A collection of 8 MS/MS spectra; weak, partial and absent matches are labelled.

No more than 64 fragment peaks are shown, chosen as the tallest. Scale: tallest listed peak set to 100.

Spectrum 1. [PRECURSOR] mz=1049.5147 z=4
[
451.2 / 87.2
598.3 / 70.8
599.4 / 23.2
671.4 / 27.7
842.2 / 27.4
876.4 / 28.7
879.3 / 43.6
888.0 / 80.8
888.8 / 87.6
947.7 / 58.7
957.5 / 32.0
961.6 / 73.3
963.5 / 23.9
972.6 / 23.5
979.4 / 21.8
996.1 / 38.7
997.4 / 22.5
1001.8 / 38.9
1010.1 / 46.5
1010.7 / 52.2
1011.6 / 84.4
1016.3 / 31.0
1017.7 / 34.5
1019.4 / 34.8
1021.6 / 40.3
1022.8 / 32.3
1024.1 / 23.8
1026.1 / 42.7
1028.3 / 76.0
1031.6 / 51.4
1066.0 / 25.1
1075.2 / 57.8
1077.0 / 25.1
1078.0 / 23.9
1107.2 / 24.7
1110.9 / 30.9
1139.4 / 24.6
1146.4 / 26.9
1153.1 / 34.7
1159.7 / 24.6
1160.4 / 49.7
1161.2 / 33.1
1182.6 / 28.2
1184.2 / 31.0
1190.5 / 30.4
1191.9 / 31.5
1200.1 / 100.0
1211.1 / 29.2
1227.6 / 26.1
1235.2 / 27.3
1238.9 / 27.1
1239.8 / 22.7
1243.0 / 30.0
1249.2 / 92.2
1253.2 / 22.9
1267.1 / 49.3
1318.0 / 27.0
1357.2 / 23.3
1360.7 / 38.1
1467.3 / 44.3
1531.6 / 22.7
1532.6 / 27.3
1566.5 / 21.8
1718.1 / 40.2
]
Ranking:
1) [+304.2071]-HDSEQDNSDNNTIFVQGLGENVTIESVADYFK[+304.2071] as its M+1 isotope, 0.60
2) [+304.2071]-HDSEQDNSDNNTIFVQGLGEN[+0.9840]VTIESVADYFK[+304.2071], 0.10
3) [+304.2071]-HDSEQDNSDNNTIFVQ[+0.9840]GLGENVTIESVADYFK[+304.2071], 0.05
Annotation (first sequence): y1+ at 451.2, y2+ at 598.3, y2+ isotope at 599.4, y4+ at 876.4, b13++ at 888.0, y5+ at 947.7, b14++ at 961.6, b6+ at 1016.3, b16-H2O++ at 1066.0, b16++ at 1075.2, b18++ at 1160.4, y19++ at 1211.1, b20++ at 1253.2, y20++ at 1267.1, y21++ at 1318.0, b25++ at 1531.6, a11+ or y25++ at 1532.6

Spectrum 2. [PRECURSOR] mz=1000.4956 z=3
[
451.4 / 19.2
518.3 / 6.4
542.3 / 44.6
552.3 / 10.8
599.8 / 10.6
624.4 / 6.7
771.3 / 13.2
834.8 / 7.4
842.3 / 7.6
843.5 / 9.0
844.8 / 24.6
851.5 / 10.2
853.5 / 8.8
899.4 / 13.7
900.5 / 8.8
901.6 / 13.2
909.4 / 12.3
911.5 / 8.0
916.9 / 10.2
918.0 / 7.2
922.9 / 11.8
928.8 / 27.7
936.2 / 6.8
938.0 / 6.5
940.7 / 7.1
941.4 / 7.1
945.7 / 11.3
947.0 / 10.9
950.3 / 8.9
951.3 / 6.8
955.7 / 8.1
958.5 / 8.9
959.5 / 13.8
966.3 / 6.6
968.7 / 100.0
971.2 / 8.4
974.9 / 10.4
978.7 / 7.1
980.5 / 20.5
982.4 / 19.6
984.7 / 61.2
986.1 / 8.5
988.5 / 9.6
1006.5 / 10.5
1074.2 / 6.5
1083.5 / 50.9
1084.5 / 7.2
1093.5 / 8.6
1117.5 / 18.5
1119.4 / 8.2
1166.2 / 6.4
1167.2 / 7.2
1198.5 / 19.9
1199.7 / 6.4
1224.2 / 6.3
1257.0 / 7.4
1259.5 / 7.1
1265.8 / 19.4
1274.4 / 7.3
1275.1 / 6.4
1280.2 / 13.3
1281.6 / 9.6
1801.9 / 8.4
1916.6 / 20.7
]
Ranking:
1) [+304.2071]-VNPVEYSTAM[+15.9949]EFLDPSGPMM[+31.9898]K[+304.2071], 0.45
2) [+304.2071]-VNPVEYSTAM[+15.9949]EFLDPSGPM[+31.9898]MK[+304.2071], 0.40
Positional isomers that this scan does not fully resolve.
Annotation (first sequence): y1+ at 451.4, b2+ at 518.3, y7++ at 542.3, y8++ at 599.8, b11++ at 771.3, y4+ at 842.3, b5+ at 843.5, b12++ at 844.8, y5+ at 899.4, y5+ isotope at 900.5, b13++ at 901.6, b6-H2O+ or y15-H2O++ at 988.5, b6+ at 1006.5, y7+ at 1083.5, y7+ isotope at 1084.5, b7+ at 1093.5, y8+ at 1198.5, b9+ at 1265.8, b20++ at 1275.1, b13+ at 1801.9

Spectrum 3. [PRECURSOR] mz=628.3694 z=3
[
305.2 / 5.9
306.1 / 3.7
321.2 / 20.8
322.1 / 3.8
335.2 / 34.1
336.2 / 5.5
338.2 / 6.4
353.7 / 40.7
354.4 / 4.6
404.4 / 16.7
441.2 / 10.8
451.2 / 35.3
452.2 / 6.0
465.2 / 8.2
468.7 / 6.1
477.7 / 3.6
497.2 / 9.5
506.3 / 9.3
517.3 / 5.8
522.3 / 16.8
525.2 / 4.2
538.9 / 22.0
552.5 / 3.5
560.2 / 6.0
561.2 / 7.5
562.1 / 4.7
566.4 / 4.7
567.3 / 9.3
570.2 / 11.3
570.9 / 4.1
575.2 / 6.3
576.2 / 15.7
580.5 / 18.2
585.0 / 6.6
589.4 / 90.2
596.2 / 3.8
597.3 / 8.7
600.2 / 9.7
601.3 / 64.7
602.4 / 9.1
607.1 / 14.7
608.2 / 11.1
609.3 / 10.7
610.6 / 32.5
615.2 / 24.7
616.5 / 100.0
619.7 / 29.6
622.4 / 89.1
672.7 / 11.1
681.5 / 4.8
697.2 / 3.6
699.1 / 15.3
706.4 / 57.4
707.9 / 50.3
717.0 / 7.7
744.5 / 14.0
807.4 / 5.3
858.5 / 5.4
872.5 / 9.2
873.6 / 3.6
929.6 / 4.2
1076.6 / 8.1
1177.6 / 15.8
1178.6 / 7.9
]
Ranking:
1) [+304.2071]-IVVQQGM[+15.9949]TPSAK[+304.2071], 0.99
Monoisotopic mass: 1882.0843 Da | Matched intensity: 63%
Annotation: y3++ at 305.2, y4++ at 353.7, y5++ at 404.4, y1+ at 451.2, y1+ isotope at 452.2, b6++ at 465.2, y6-H2O++ at 468.7, y6++ at 477.7, y7-H2O++ at 497.2, y7++ at 506.3, b2+ at 517.3, y2+ at 522.3, b7++ at 538.9, y8++ at 570.2, b8-H2O++ at 580.5, b8++ at 589.4, y3+ at 609.3, b3+ at 616.5, precursor-H2O+++ at 622.4, b10++ at 681.5, y4+ at 706.4, b11-H2O++ at 707.9, b11++ at 717.0, b4+ at 744.5, y5+ at 807.4, b5+ at 872.5, b5+ isotope at 873.6, b6+ at 929.6, b7+ at 1076.6, b8+ at 1177.6, b8+ isotope at 1178.6

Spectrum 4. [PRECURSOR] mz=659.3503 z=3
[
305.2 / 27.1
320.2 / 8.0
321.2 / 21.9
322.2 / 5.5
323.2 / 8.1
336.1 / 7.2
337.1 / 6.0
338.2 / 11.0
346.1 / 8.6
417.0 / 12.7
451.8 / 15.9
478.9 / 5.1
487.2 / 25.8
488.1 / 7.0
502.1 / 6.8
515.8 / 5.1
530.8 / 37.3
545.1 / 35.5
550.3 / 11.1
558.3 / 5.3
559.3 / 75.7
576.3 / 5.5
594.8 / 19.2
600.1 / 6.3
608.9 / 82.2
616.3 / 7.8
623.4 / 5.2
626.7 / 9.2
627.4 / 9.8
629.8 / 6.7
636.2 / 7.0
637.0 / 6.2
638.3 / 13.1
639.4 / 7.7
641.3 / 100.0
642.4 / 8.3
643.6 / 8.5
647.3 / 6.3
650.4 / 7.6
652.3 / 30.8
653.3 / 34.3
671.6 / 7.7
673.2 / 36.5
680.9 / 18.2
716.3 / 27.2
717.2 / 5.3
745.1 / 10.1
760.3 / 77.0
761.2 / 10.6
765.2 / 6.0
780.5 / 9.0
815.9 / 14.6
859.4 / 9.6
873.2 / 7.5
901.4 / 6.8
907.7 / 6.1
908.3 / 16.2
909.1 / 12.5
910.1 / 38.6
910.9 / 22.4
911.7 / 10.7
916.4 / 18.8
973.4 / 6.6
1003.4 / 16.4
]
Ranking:
1) [+304.2071]-R[+14.0157]GGGAAGGASGVSGAGAAGGGR, 0.80
Annotation: y4+ at 346.1, y5+ at 417.0, b8++ at 451.8, b9++ at 487.2, y13++ at 502.1, b10++ at 530.8, y7+ at 545.1, b11-H2O++ at 550.3, b11++ at 559.3, y16++ at 594.8, b12++ at 608.9, y8+ at 616.3, b13++ at 652.3, precursor-H2O+++ at 653.3, y9+ at 673.2, b14++ at 680.9, b15++ at 716.3, b16++ at 745.1, y10+ at 760.3, y10+ isotope at 761.2, b17++ at 780.5, b18++ at 815.9, y11+ at 859.4, b21++ at 901.4, y12+ at 916.4, b9+ at 973.4, y13+ at 1003.4

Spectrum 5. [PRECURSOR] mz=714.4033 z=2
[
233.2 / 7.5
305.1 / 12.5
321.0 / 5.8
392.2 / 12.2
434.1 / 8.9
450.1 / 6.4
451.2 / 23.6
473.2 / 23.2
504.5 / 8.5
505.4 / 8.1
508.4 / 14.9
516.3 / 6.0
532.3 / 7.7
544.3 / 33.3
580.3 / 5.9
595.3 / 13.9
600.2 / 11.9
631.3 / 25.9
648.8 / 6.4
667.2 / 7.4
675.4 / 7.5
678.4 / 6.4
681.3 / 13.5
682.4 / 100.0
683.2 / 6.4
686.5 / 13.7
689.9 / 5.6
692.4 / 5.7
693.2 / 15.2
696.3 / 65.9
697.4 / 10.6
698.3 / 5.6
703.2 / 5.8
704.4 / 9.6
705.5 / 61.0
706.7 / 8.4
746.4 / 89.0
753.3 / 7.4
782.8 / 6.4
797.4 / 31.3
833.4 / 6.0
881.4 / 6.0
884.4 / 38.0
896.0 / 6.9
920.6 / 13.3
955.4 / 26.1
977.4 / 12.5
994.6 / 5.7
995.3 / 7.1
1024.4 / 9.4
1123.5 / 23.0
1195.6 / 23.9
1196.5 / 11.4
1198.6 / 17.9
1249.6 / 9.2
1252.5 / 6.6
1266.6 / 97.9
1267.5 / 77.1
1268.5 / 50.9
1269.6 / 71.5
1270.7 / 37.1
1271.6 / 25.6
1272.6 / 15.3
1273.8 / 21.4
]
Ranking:
1) [+304.2071]-PAASDSSGK[+304.2071], 0.99
Monoisotopic mass: 1426.7913 Da | Matched intensity: 38%
Annotation: y1+ at 451.2, b2+ at 473.2, y2+ at 508.4, a3+ at 516.3, b3+ at 544.3, y3+ at 595.3, b4+ at 631.3, y4+ at 682.4, y4+ isotope at 683.2, precursor-H2O++ at 705.5, b5+ at 746.4, y5+ at 797.4, b6+ at 833.4, y6+ at 884.4, y7+ at 955.4, b8+ at 977.4

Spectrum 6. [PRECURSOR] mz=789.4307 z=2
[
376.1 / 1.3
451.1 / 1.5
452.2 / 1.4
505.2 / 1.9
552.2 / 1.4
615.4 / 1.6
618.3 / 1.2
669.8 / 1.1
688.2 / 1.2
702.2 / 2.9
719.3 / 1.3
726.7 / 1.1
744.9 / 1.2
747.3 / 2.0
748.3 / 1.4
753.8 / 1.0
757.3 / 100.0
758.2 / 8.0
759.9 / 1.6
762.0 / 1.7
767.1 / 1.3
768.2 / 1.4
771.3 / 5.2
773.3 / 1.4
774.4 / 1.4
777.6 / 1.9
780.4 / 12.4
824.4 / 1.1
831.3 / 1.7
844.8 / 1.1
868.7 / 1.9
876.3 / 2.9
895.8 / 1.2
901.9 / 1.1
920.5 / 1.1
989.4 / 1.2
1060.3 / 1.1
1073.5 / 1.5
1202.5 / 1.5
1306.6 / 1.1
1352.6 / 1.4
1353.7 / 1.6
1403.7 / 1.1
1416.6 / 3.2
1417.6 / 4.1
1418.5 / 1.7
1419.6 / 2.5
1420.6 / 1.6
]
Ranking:
1) [+304.2071]-AEIQ[+0.9840]ELAM[+15.9949]VPR, 0.90
Monoisotopic mass: 1576.8455 Da | Matched intensity: 10%
Annotation: y6+ at 702.2, b4+ at 747.3, precursor-H2O++ at 780.4, b5+ at 876.3

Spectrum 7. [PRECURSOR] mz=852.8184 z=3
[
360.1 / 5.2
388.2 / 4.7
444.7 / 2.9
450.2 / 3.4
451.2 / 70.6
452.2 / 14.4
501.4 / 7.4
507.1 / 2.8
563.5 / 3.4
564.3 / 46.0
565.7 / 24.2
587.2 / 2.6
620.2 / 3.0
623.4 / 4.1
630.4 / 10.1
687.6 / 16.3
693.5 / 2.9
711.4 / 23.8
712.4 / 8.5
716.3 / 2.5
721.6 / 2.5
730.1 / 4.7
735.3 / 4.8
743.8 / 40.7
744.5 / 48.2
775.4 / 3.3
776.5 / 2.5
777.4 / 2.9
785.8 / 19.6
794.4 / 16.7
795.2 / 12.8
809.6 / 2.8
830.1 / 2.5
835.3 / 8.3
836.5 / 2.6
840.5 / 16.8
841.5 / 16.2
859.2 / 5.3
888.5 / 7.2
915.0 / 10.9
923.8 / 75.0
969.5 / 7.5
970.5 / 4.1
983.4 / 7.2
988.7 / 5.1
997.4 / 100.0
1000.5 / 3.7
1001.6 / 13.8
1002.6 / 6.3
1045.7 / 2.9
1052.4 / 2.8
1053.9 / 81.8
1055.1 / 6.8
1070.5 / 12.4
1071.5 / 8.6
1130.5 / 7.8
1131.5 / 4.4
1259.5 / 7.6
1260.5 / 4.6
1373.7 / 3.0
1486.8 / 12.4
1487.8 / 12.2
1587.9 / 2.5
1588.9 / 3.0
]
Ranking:
1) [+304.2071]-IVEQ[+0.9840]LLEENITEEFLK[+304.2071], 0.90
Monoisotopic mass: 2555.4231 Da | Matched intensity: 77%
Annotation: y1+ at 451.2, y1+ isotope at 452.2, y2+ at 564.3, b8++ at 630.4, b9++ at 687.6, y3-H2O+ at 693.5, y3+ at 711.4, y3+ isotope at 712.4, b10++ at 743.8, b4+ at 775.4, b11-H2O++ or b11-NH3++ at 785.8, b11++ at 794.4, y11++ at 835.3, y4+ at 840.5, b12++ at 859.2, b5+ at 888.5, b13++ at 923.8, y5+ at 969.5, y5+ isotope at 970.5, b14++ at 997.4, b6+ at 1001.6, b6+ isotope at 1002.6, b15++ at 1053.9, y6+ at 1070.5, y6+ isotope at 1071.5, b7+ at 1130.5, b7+ isotope at 1131.5, b8+ at 1259.5, b8+ isotope at 1260.5, b9+ at 1373.7, b10+ at 1486.8, b10+ isotope at 1487.8, b11+ at 1587.9, b11+ isotope at 1588.9

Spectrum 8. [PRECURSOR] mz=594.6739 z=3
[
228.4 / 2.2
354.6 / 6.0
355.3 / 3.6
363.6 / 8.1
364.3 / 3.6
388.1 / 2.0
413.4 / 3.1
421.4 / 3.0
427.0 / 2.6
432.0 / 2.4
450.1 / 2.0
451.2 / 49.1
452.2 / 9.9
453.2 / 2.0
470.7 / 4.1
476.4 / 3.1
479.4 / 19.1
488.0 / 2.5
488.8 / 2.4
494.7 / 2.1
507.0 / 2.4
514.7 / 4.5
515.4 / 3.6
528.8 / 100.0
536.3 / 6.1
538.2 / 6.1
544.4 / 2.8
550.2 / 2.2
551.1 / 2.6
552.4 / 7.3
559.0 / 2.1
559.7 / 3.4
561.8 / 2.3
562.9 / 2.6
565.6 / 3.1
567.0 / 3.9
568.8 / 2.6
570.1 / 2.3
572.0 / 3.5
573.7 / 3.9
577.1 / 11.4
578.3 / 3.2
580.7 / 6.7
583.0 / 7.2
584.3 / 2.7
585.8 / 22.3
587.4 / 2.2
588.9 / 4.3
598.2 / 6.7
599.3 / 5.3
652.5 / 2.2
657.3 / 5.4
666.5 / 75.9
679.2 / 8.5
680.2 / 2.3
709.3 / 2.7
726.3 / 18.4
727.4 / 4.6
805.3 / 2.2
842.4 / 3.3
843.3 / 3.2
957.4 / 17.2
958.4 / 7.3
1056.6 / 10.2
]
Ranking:
1) [+304.2071]-NLFYDVQFK[+304.2071], 0.99
Monoisotopic mass: 1781.0009 Da | Matched intensity: 65%
Annotation: y3++ at 363.6, y1+ at 451.2, y1+ isotope at 452.2, b5++ at 479.4, b6++ at 528.8, y6++ at 552.4, y2+ at 598.2, b8++ at 666.5, b3+ at 679.2, b3+ isotope at 680.2, y3-NH3+ at 709.3, y3+ at 726.3, y3+ isotope at 727.4, b4+ at 842.4, b5+ at 957.4, b5+ isotope at 958.4, b6+ at 1056.6

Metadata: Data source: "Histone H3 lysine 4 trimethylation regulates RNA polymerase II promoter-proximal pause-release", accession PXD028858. organism=Mus musculus. Proteins were cut into peptides with trypsin. Peptides were fragmented with CID and the spectra were recorded on Orbitrap Fusion Lumos. Fragment m/z values are accurate only to about 0.5.